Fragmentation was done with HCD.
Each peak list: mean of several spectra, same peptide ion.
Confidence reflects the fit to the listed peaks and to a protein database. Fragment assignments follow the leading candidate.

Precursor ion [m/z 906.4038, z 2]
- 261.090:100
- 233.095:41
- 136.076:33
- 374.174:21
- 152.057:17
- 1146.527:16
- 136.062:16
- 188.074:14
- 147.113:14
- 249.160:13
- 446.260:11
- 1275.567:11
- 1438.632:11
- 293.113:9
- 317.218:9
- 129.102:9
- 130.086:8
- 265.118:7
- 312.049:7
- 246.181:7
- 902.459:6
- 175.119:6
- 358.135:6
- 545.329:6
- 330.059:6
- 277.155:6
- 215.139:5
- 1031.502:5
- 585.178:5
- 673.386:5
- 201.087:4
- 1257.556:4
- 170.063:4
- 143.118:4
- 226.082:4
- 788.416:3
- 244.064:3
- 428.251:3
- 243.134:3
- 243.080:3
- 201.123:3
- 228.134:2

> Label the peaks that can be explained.
129.102 [y1-H2O+] | 130.086 [y1-NH3+] | 136.076 [imm. Y] | 147.113 [y1+] | 201.087 [internal EA] | 215.139 [internal EI-CO] | 228.134 [internal QV] | 233.095 [a2+] | 243.080 [b2-H2O+] | 243.134 [internal EI] | 246.181 [y2+] | 249.160 [internal IY-CO] | 261.090 [b2+] | 265.118 [internal YE-CO] | 277.155 [internal IY] | 293.113 [internal YE] | 317.218 [y3+] | 358.135 [internal NDQ] | 374.174 [b3+] | 428.251 [y4-H2O+] | 446.260 [y4+] | 545.329 [y5+] | 673.386 [y6+] | 788.416 [y7+] | 902.459 [y8+] | 1031.502 [y9+] | 1146.527 [y10+] | 1257.556 [y11-H2O+] | 1275.567 [y11+] | 1438.632 [y12+]

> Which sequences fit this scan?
{"MEIYEN(+0.98)ENDQVEAVK": "confident"}

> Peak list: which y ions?
y1, y2, y3, y4, y5, y6, y7, y8, y9, y10, y11 and y12.

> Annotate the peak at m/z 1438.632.
The ion at m/z 1438.632 is y12+, corresponding to the last 12 residues (YENENDQVEAVK), charge 1+.